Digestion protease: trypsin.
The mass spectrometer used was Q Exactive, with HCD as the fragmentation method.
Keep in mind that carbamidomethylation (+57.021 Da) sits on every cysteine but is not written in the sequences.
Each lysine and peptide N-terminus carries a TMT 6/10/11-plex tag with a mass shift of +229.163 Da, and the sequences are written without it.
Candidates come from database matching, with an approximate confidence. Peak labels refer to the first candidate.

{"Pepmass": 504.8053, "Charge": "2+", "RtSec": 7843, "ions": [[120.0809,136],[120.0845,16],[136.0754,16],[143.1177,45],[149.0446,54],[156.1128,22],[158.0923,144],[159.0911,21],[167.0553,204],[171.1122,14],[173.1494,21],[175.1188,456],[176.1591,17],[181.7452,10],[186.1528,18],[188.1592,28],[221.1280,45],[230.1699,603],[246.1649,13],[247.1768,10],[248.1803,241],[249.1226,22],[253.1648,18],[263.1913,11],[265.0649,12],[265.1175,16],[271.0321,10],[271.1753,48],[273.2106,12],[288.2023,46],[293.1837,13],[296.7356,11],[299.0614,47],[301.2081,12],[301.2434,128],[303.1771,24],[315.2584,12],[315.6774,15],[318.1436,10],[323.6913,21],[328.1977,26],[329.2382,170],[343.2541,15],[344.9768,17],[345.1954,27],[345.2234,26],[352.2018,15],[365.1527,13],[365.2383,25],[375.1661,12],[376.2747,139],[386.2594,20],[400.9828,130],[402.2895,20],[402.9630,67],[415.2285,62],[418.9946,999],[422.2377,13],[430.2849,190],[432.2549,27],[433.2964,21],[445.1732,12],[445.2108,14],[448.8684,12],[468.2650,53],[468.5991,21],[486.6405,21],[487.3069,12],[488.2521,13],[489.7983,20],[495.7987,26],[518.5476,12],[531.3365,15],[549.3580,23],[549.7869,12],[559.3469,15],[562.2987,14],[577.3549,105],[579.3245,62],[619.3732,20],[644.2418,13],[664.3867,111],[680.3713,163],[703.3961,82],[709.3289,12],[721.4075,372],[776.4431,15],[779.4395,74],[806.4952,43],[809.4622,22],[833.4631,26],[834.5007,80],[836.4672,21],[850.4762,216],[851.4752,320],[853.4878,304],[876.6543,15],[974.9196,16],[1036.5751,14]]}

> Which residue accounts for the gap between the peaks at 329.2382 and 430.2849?
The interval measures 101.0467 and matches threonine (T), residue mass 101.0477.

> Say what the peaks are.
120.08: imm(F) | 158.09: y_1-NH3 | 175.12: y_1 | 230.17: intact tag | 271.18: y_2-NH3 | 288.20: y_2 | 301.24: a_1 | 328.20: y_3-NH3 | 329.24: b_1 | 345.22: y_3 | 402.29: a_2 | 415.23: y_4-NH3 | 430.28: b_2 | 432.25: y_4 | 495.80: precursor-H2O++ | 549.36: a_3 | 559.35: b_3-H2O | 562.30: y_5-NH3 | 577.35: b_3 | 579.32: y_5 | 664.39: b_4 | 680.37: y_6 | 703.40: b_5-H2O | 721.41: b_5

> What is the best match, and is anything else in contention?
VTFSGLR
Confidence in the match: very high

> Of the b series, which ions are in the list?
b1, b2, b3, b4 and b5.

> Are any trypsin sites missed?
None present.

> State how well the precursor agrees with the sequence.
Compared with the calculated m/z (504.8056), the error amounts to -0.6 ppm.